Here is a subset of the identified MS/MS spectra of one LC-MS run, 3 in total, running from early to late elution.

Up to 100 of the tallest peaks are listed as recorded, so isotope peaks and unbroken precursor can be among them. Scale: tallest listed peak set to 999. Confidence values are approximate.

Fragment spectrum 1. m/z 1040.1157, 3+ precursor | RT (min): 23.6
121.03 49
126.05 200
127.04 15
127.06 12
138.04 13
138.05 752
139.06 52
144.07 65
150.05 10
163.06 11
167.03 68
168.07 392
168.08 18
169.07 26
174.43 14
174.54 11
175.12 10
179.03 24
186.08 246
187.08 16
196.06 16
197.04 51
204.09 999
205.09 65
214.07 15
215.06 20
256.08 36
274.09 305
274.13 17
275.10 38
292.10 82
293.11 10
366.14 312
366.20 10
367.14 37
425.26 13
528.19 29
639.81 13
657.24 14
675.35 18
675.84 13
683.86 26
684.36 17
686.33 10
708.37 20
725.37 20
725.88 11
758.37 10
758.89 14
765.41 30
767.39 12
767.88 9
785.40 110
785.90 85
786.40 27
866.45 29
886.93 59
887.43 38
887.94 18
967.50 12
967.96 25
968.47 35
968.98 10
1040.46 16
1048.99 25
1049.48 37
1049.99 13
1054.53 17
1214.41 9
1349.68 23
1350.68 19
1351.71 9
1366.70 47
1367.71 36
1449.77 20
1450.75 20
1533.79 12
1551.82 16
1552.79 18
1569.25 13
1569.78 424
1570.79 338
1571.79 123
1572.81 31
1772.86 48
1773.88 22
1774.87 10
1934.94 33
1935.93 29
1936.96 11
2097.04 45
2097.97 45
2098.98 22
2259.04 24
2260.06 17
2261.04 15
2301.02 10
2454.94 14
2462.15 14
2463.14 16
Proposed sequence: VVN(+1751.62)STTGPGEHLR (90%)
Mods: an N-glycan of composition HexNAc4Hex4NeuAc1 on N3
Backbone bonds with an ion: 6 of 12
Species: Homo sapiens
Identified fragments: 138.05 HexNAc fragment oxonium | 139.06 HexNAc fragment oxonium 13C | 144.07 HexNAc fragment oxonium | 168.07 HexNAc-2H2O oxonium | 169.07 HexNAc-2H2O oxonium 13C | 186.08 HexNAc-H2O oxonium | 187.08 HexNAc-H2O oxonium 13C | 204.09 HexNAc oxonium | 205.09 HexNAc oxonium 13C | 274.09 NeuAc-H2O oxonium | 275.10 NeuAc-H2O oxonium 13C | 292.10 NeuAc oxonium | 293.11 NeuAc oxonium 13C | 366.14 HexHexNAc oxonium | 367.14 HexHexNAc oxonium 13C | 425.26 y3 | 528.19 Hex2HexNAc oxonium | 657.24 HexHexNAcNeuAc oxonium | 683.86 Y0++ | 684.36 Y0++ 13C | 708.37 y6 | 765.41 y7 | 785.40 Y1++ | 785.90 Y1++ 13C | 866.45 y8 | 886.93 Y2++ | 887.43 Y2++ 13C | 887.94 Y2++ 13C2 | 967.50 y9 | 967.96 Y3++ | 968.47 Y3++ 13C | 968.98 Y3++ 13C2 | 1048.99 Y4++ | 1054.53 y10 | 1366.70 Y0 | 1367.71 Y0 13C | 1569.78 Y1 | 1570.79 Y1 13C | 1571.79 Y1 13C2 | 1572.81 Y1 13C3 | 1772.86 Y2 | 1934.94 Y3 | 1935.93 Y3 13C | 2259.04 Y5

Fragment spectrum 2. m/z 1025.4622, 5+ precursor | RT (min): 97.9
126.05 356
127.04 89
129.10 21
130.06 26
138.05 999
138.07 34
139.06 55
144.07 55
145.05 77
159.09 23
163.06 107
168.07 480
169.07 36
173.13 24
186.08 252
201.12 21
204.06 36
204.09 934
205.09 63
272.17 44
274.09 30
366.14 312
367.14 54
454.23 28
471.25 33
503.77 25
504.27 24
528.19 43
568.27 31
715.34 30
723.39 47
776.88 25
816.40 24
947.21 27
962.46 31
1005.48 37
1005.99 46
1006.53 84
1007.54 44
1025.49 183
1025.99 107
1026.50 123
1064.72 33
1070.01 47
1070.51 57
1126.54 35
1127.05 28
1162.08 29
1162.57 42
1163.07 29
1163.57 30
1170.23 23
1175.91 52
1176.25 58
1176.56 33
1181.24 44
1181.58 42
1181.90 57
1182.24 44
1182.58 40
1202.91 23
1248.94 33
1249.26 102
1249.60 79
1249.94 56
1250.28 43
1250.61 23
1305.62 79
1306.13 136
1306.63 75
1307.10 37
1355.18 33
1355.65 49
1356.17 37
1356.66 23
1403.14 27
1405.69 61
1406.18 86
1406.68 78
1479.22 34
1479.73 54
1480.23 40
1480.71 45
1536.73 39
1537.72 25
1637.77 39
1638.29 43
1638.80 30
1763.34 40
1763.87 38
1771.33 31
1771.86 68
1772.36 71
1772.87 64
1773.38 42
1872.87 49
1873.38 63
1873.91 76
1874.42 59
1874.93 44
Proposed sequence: SLGNVN(+1581.56)FTVSAEALESQELC(+57.02)GTEVPSVPEHGRK (90%)
Mods: an N-glycan of composition HexNAc3Hex6 on N6 and carbamidomethylation on C20
Backbone bonds with an ion: 13 of 32
Species: Homo sapiens
Identified fragments: 129.10 y1-H2O | 138.05 HexNAc fragment oxonium | 139.06 HexNAc fragment oxonium 13C | 144.07 HexNAc fragment oxonium | 168.07 HexNAc-2H2O oxonium | 169.07 HexNAc-2H2O oxonium 13C | 173.13 a2 | 186.08 HexNAc-H2O oxonium | 201.12 b2 | 204.09 HexNAc oxonium | 205.09 HexNAc oxonium 13C | 366.14 HexHexNAc oxonium | 367.14 HexHexNAc oxonium 13C | 454.23 b5-NH3 | 471.25 b5 | 503.77 y9++ | 504.27 y9++ 13C | 528.19 Hex2HexNAc oxonium | 568.27 b6-NH3 | 715.34 b7-NH3 | 723.39 y6 | 776.88 y14++ | 816.40 b8-NH3 | 1005.48 y18++ | 1005.99 y18++ 13C | 1006.53 y9 | 1070.01 y19++ | 1070.51 y19++ 13C | 1126.54 y20++ | 1127.05 y20++ 13C | 1162.08 y21++ | 1162.57 y21++ 13C | 1163.07 y21++ 13C2 | 1163.57 y21++ 13C3 | 1181.24 Y0+++ | 1181.58 Y0+++ 13C | 1181.90 Y0+++ 13C2 | 1182.24 Y0+++ 13C3 | 1248.94 Y1+++ | 1305.62 y24++ | 1306.13 y24++ 13C | 1306.63 y24++ 13C2 | 1355.18 y25++ | 1405.69 y26++ | 1479.22 y27++ | 1479.73 y27++ 13C | 1480.23 y27++ 13C2

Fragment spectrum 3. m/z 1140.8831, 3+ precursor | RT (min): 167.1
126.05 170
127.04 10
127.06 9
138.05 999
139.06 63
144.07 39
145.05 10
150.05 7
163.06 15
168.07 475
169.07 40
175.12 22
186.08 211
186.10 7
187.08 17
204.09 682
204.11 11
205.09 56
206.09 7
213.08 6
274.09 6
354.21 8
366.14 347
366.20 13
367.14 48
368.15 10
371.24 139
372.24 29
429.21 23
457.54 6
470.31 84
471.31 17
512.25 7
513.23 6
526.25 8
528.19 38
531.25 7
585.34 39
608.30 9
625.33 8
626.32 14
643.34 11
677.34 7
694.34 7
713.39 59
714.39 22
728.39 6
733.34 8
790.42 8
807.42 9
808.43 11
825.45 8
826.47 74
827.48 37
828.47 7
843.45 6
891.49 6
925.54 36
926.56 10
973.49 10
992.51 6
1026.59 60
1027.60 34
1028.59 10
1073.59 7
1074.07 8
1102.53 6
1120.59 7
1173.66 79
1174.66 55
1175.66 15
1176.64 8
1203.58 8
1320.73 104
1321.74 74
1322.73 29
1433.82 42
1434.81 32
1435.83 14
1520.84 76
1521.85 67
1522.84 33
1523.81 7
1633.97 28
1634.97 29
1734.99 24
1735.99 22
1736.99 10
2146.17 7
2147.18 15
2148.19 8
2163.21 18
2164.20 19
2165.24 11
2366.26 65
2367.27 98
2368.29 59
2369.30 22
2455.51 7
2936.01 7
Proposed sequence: VSN(+1257.45)QTLSLFFTVLQDVPVR (90%)
Mods: an N-glycan of composition HexNAc3Hex4 on N3
Backbone bonds with an ion: 13 of 18
Species: Homo sapiens
Identified fragments: 138.05 HexNAc fragment oxonium | 139.06 HexNAc fragment oxonium 13C | 144.07 HexNAc fragment oxonium | 168.07 HexNAc-2H2O oxonium | 169.07 HexNAc-2H2O oxonium 13C | 175.12 y1 | 186.08 HexNAc-H2O oxonium | 187.08 HexNAc-H2O oxonium 13C | 204.09 HexNAc oxonium | 205.09 HexNAc oxonium 13C | 206.09 HexNAc oxonium 13C2 | 366.14 HexHexNAc oxonium | 367.14 HexHexNAc oxonium 13C | 368.15 HexHexNAc oxonium 13C2 | 371.24 y3 | 372.24 y3 13C | 429.21 b4 | 470.31 y4 | 471.31 y4 13C | 528.19 Hex2HexNAc oxonium | 585.34 y5 | 626.32 b6-NH3 | 643.34 b6 | 713.39 y6 | 714.39 y6 13C | 826.47 y7 | 827.48 y7 13C | 925.54 y8 | 973.49 b9-NH3 | 1026.59 y9 | 1027.60 y9 13C | 1028.59 y9 13C2 | 1173.66 y10 | 1174.66 y10 13C | 1175.66 y10 13C2 | 1320.73 y11 | 1321.74 y11 13C | 1433.82 y12 | 1434.81 y12 13C | 1520.84 y13 | 1521.85 y13 13C | 1522.84 y13 13C2 | 1734.99 y15 | 1735.99 y15 13C | 1736.99 y15 13C2 | 2163.21 Y0 | 2366.26 Y1 | 2367.27 Y1 13C | 2368.29 Y1 13C2 | 2369.30 Y1 13C3

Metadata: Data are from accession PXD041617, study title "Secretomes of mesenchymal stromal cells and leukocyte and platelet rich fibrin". Species sampled: Homo sapiens. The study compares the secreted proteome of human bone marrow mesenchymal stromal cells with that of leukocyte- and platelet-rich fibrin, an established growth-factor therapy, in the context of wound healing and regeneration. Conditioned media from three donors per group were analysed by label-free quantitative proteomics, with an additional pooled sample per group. Conditioned media (48 h supplement-free culture or L-PRF), 3 kDa ultrafiltration, BCA assay, 10 µg protein trypsin digested; 0.5 µg peptides on Ultimate 3000 nano-LC with Orbitrap Exploris 480, label-free quantitation. Conditions of this sample: material: L-PRF conditioned medium; extract: conditioned medium, 3 kDa ultrafiltration. Proteolytic enzyme: trypsin. MS/MS fragmentation: HCD.